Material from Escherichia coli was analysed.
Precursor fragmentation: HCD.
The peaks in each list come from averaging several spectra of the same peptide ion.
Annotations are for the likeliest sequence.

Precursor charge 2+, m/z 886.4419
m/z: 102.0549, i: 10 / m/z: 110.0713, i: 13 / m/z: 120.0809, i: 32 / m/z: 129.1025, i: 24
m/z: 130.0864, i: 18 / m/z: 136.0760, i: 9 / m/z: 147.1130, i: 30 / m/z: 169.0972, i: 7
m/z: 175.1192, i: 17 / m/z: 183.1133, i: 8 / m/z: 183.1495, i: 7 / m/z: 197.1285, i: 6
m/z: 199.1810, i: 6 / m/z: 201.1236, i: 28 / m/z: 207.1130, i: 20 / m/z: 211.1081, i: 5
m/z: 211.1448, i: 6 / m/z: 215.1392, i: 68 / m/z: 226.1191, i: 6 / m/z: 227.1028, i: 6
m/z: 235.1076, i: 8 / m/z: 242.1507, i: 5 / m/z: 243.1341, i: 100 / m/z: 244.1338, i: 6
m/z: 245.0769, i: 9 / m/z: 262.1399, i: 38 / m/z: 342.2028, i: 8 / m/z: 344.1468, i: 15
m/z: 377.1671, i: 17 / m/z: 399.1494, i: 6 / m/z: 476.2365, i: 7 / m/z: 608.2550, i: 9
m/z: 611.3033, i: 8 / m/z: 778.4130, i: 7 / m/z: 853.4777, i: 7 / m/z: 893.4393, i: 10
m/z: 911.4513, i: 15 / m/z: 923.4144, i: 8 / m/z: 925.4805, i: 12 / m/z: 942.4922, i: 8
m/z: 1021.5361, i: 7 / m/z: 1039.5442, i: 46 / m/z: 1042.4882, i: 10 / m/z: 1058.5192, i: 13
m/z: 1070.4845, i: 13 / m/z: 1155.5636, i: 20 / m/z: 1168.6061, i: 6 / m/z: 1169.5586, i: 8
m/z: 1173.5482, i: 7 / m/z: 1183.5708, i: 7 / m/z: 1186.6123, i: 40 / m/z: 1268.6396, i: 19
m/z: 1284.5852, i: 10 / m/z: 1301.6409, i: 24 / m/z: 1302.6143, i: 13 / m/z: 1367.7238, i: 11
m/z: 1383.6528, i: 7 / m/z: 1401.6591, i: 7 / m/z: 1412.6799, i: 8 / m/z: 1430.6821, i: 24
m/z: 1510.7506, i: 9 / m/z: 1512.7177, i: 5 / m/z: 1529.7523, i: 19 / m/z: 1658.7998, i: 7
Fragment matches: {"147.1130": "y1", "262.1399": "y2", "399.1494": "y3", "611.3033": "y5", "942.4922": "y8", "1039.5442": "y9", "1186.6123": "y10", "1301.6409": "y11", "1430.6821": "y12", "1529.7523": "y13", "1658.7998": "y14", "243.1341": "b2", "342.2028": "b3", "1510.7506": "b13", "129.1025": "y1-H2O", "130.0864": "y1-NH3", "244.1338": "y2-H2O", "1021.5361": "y9-H2O", "1168.6061": "y10-H2O", "1412.6799": "y12-H2O", "1512.7177": "y13-NH3", "215.1392": "a2", "169.0972": "int. PA", "245.0769": "int. ED", "344.1468": "int. VED", "102.0549": "imm. E", "120.0809": "imm. F"}
Suggested sequence: IEVEDFPAFILVDDK + a sodium ion in place of a proton (+21.982 Da) (site open) (99%)